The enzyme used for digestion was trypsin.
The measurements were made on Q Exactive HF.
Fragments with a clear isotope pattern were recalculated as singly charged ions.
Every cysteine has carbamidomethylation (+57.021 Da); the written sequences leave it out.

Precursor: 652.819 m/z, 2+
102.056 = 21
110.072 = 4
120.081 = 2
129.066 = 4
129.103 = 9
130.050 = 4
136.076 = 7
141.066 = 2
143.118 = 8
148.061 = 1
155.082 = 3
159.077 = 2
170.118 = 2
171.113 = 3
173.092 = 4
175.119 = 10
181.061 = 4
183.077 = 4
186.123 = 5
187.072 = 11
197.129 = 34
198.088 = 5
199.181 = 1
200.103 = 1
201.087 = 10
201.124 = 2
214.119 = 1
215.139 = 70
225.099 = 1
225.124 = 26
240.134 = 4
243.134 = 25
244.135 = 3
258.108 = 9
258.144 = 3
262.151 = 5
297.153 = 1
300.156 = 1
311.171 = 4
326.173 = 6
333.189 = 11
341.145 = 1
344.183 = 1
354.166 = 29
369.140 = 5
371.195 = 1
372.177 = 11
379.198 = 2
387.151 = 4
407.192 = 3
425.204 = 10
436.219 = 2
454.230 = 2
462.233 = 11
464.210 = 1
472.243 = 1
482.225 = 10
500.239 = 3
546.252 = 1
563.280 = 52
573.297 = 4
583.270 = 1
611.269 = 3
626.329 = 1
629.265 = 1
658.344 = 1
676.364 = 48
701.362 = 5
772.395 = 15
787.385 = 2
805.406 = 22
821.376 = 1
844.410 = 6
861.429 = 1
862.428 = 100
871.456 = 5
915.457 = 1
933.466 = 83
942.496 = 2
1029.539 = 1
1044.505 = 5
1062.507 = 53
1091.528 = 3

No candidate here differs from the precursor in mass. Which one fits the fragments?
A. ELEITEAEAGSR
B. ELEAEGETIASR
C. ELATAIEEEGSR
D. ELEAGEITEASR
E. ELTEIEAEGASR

Answer: D
Per candidate, the matched b and y ions number 6 for A, 9 for B, 4 for C, 13 for D and 6 for E.

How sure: high
Annotated peaks: 862.43 -> y8, 933.47 -> y9, 215.14 -> a2, 1062.51 -> y10, 563.28 -> y5, 676.36 -> y6, 354.17 -> b3-H2O, 225.12 -> b2-H2O, 243.13 -> b2, 805.41 -> y7, 102.06 -> a1, 372.18 -> b3, 333.19 -> y3, 187.07 -> internal-GE, 462.23 -> y4, 175.12 -> y1, 201.09 -> internal-EA, 482.23 -> b5-H2O, 425.20 -> b4-H2O, 258.11 -> internal-EAG, 844.41 -> y8-H2O, 262.15 -> y2, 1044.51 -> y10-H2O, 129.07 -> internal-AG, 387.15 -> internal-EAGE, 183.08 -> internal-EA-H2O, 173.09 -> internal-EA-CO, 611.27 -> b6-H2O, 500.24 -> b5, 141.07 -> internal-AS-H2O, 159.08 -> internal-AS, 472.24 -> a5, 344.18 -> a3, 300.16 -> internal-GEI, 915.46 -> y9-H2O, 371.20 -> internal-LEAG, 546.25 -> y5-NH3